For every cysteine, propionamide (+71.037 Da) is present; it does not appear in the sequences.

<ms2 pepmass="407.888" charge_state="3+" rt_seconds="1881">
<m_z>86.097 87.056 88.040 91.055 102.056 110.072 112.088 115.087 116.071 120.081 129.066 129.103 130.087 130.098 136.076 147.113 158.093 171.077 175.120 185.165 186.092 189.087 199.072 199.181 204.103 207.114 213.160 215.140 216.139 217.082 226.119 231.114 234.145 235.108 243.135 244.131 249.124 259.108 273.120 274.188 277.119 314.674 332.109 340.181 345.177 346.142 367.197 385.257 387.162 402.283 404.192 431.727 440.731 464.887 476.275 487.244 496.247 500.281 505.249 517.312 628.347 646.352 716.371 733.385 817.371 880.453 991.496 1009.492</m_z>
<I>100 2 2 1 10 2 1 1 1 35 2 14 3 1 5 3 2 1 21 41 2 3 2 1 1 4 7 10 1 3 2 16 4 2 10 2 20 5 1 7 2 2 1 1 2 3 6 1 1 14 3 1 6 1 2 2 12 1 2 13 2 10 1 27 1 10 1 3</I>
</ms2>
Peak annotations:
- y1 +R, 175.120
- y2 +V, 274.188
- y3 +K, 402.283
- y4 +D, 517.312
- y5 +E, 646.352
- y6 +S, 733.385
- y6^2, 367.197
- y7 +F, 880.453
- y7^2, 440.731
- y8 +E, 1009.492
- y8^2, 505.249
- b2 +VI, 213.160
- y1-NH3, 158.093
- y3-NH3, 385.257
- y4-NH3, 500.281
- y5-H2O, 628.347
- y5-H2O^2, 314.674
- y7-H2O^2, 431.727
- y8-H2O^2, 496.247
- a2, 185.165
- int. SE-CO, 189.087
- int. SE-H2O, 199.072
- int. FS-CO, 207.114
- int. IE-CO, 215.140
- int. SE, 217.082
- int. FS, 235.108
- int. IE, 243.135
- int. DK, 244.131
- int. EF-CO, 249.124
- int. EF-H2O, 259.108
- int. EF, 277.119
- int. SED, 332.109
- immonium L/I, 86.097
- immonium D, 88.040
- immonium E, 102.056
- immonium R-NH3, 112.088
- immonium F, 120.081
Sequence: VIEFSEDKVR
Confidence: secure
Next best: -
PTMs: none
Formula: C54H88N14O18
Theoretical neutral mass: 1220.6401 Da
Intensity explained: 83%
Cleavages seen: 8 of 9
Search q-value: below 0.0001
Species: Homo sapiens
Observed mass: 1220.642 Da

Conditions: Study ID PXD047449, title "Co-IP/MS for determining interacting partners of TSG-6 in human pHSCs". Species: Homo sapiens. Sample details: material: primary hepatic stellate cells; treatment: vehicle (PBS); time: 1 h; extract: anti-His tag co-immunoprecipitation. Digestion: trypsin. Precursors were fragmented using HCD; instrument: Orbitrap Fusion.